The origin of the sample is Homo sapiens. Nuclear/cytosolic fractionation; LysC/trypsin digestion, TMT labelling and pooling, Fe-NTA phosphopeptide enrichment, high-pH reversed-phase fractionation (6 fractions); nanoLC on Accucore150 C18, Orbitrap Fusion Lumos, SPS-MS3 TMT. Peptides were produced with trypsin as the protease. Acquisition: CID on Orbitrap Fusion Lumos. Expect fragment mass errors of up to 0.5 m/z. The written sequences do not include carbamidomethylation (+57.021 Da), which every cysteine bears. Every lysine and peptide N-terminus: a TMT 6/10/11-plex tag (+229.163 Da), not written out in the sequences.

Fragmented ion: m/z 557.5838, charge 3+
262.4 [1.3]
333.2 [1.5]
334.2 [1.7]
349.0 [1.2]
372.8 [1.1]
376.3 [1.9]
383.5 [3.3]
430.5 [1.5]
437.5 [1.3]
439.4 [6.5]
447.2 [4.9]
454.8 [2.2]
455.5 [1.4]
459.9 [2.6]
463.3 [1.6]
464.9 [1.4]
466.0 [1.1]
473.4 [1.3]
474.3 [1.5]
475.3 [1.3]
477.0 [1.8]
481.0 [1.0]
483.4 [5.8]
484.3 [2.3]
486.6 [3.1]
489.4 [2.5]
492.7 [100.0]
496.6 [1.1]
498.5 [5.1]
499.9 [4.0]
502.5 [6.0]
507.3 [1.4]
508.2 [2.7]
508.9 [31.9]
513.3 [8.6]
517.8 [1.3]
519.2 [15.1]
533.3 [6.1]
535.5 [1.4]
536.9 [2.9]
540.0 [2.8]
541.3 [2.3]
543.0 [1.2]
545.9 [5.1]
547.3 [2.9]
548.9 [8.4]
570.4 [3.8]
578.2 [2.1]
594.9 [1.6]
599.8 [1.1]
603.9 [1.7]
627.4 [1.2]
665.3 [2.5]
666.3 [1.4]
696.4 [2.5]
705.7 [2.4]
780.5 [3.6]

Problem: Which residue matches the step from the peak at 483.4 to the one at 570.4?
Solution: With a residue mass of 87.0, serine (S) matches the gap of 87.0.

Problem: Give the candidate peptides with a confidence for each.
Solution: {"GPVSGS[+79.9663]PDSMNASR": 0.98}

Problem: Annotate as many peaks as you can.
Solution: y8++ (439.4), y4 (447.2), b8-H3PO4++ (454.8), b3 (483.4), b3 isotope (484.3), b9-H3PO4++ (498.5), y10-H3PO4++ (502.5), y11-H3PO4++ (545.9), b9++ (547.3), b4 (570.4), y5 (578.2), y6 (665.3), y6 isotope (666.3), y7 (780.5)